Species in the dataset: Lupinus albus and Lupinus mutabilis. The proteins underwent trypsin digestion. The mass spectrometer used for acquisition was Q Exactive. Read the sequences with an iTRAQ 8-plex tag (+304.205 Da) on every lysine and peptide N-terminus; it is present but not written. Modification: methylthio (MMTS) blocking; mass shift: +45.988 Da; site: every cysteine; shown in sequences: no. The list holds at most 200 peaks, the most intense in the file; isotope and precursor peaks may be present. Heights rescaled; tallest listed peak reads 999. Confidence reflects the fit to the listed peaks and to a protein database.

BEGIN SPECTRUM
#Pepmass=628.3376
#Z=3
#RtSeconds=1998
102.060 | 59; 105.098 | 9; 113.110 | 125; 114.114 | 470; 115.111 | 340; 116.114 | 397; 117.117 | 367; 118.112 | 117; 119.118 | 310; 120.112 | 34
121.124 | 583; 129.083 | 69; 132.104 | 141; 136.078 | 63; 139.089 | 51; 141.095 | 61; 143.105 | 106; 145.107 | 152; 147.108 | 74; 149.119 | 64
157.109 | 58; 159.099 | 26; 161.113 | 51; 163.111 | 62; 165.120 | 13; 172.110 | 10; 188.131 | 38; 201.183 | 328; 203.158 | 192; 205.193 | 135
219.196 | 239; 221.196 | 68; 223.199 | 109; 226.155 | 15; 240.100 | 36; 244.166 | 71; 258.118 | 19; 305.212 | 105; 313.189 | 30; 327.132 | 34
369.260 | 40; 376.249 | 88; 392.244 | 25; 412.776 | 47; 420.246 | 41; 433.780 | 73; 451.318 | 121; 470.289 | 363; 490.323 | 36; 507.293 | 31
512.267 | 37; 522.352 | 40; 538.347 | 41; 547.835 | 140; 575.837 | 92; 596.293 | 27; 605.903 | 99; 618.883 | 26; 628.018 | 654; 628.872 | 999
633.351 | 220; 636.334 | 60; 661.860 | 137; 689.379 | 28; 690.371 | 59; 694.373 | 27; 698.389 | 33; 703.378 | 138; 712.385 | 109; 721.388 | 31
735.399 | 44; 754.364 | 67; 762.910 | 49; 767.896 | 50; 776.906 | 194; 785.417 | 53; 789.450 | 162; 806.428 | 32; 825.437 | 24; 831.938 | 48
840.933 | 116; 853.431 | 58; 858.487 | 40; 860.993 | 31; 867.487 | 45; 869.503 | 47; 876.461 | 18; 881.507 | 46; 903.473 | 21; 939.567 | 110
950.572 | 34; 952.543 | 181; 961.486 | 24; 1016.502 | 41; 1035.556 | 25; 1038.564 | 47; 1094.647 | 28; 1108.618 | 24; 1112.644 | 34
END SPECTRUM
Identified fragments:
* 114.114 = reporter
* 116.114 = reporter
* 117.117 = reporter
* 470.289 = b3^2
* 115.111 = reporter
* 119.118 = reporter
* 633.351 = b6^2
* 776.906 = b9^2
* 132.104 = y1
* 703.378 = b8-H2O^2
* 661.860 = b7^2
* 113.110 = reporter
* 118.112 = reporter
* 840.933 = b10^2
* 939.567 = b3
* 712.385 = b8^2
* 305.212 = cleaved tag
* 575.837 = b5^2
* 767.896 = b9-H2O^2
* 412.776 = b2^2
* 120.112 = reporter
* 327.132 = internal DPN
* 313.189 = y3-H2O
* 392.244 = b1
* 876.461 = b11^2
Top hit: SKDPNDGTEQAL [confident]
Modified residues: only the fixed ones | Elemental formula: C65[13C]14H131N21[15N]2O29 | Theoretical neutral mass: 1881.9893 Da | Precursor mass error: +0.9 ppm | Cleavages seen: 10 of 11 | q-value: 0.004 | Neutral mass: 1881.991 Da | Peptide ends: one end was not made by the enzyme | Residues the ladder does not order: P4-N5